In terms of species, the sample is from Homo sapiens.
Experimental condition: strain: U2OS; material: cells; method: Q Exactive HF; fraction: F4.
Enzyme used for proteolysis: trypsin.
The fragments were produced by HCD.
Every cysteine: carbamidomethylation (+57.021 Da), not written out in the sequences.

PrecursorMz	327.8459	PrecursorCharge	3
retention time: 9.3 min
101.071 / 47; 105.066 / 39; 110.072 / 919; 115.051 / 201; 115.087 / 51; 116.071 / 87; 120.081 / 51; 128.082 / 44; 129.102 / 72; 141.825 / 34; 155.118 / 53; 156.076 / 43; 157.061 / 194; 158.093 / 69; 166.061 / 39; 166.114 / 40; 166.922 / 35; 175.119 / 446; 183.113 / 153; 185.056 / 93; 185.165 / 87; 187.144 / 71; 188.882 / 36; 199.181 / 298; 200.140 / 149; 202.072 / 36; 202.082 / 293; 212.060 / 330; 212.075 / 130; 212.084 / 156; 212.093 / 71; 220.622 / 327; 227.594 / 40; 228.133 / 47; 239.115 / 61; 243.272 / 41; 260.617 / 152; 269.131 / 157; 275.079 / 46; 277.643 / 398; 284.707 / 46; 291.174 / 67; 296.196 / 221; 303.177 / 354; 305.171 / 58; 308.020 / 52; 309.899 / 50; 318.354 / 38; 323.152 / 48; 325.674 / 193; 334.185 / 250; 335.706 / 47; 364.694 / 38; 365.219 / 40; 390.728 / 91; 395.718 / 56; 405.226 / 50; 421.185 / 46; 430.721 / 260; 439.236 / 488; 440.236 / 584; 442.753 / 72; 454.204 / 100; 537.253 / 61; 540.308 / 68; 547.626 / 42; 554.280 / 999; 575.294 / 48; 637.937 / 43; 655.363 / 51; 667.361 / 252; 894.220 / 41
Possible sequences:
1. SNLINHQR: 99%
Calculated mass: 980.5152 Da; Precursor error: +0.7 ppm; Intensity explained: 59%; Backbone bonds with an ion: 6 of 7; Order not shown by the fragments: S1-N2
Fragment annotation: y1 +R at 175.119 | y2 +Q at 303.177 | y3 +H at 440.236 | y3^2 at 220.622 | y4 +N at 554.280 | y4^2 at 277.643 | y5 +I at 667.361 | y5^2 at 334.185 | y6^2 +L at 390.728 | b2 +SN at 202.082 | y1-NH3 at 158.093 | y4-NH3 at 537.253 | y4-NH3^2 at 269.131 | y5-NH3^2 at 325.674 | y7-NH3^2 at 439.236 | b2-NH3 at 185.056 | NL-CO internal at 200.140 | NL internal at 228.133 | immonium Q at 101.071 | immonium H at 110.072